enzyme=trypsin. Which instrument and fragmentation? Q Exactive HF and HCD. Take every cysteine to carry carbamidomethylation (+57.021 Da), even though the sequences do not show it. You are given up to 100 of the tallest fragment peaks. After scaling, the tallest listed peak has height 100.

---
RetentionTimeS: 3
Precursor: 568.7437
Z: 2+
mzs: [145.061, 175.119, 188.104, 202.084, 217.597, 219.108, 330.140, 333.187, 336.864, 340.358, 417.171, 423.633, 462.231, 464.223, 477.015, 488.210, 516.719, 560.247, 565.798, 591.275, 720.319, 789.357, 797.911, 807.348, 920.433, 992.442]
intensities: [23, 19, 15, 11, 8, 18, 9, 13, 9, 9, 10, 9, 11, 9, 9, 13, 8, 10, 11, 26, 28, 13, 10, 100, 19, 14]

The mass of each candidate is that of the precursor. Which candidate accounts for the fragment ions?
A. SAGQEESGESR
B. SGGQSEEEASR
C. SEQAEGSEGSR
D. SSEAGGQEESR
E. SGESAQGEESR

B; SGGQSEEEASR. Looking at matched b and y ions, we get 1 for A, 11 for B, 1 for C, 1 for D and 3 for E.

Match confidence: 99%
Annotation: y7 = 807.348, y6 = 720.319, y5 = 591.275, b2 = 145.061, y1 = 175.119, y9 = 992.442, y9-NH3^2+ = 488.210, y3 = 333.187, y4 = 462.231, b3 = 202.084, b5 = 417.171, b4 = 330.140, y10-NH3^2+ = 516.719